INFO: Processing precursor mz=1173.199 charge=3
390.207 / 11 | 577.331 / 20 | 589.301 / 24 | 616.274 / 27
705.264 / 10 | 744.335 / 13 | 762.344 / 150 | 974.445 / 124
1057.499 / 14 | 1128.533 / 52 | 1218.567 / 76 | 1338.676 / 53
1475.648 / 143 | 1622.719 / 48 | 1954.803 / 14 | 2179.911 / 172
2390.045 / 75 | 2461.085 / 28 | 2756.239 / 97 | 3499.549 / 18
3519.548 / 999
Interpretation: EPPYFQPPTAPLPQN[+0.9840]GC[+57.0215]FPC[+57.0215]PFPC[+57.0215]QAQQSR
Assignment confidence: 85%
Not ruled out: n/a
Modifications: deamidation on N15, carbamidomethylation on C17, carbamidomethylation on C20 and carbamidomethylation on C24; Chemical formula: C157H225N41O46S3; Matched intensity: 53%; Bond coverage: 11 of 29; From protein: Alpha-N-acetylgalactosaminide alpha-2,6-sialyltransferase 2 (St6galnac2, C0J8I2); Precursor neutral mass: 3516.575 Da
Peaks accounted for: 2179.911 [y(18)]; 762.344 [b(6)]; 1475.648 [y(12)]; 974.445 [y(8)]; 2756.239 [y(24)]; 1218.567 [y(10)]; 2390.045 [y(20)]; 1338.676 [b(12)]; 1128.533 [b(10)]; 1622.719 [y(13)]; 2461.085 [y(21)]; 616.274 [b(5)-H2O]; 589.301 [y(5)]; 577.331 [int(PPTAPL)]; 1057.499 [b(9)]; 1954.803 [y(16)]; 744.335 [b(6)-H2O]; 390.207 [y(3)]; 705.264 [int(PQN[+0.9840]GC[+57.0215]F)]

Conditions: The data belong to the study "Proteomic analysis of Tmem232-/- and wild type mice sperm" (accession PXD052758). The sample material stems from Mus musculus. Conditions of this sample: material: sperm from caudal epididymis; time: 8 weeks old; multiplexed genotypes: Tmem232 knockout and wild type. Proteins were subjected to digestion with trypsin. Data acquired on timsTOF Pro. Charge deconvolution was applied to those fragments whose charge was readable.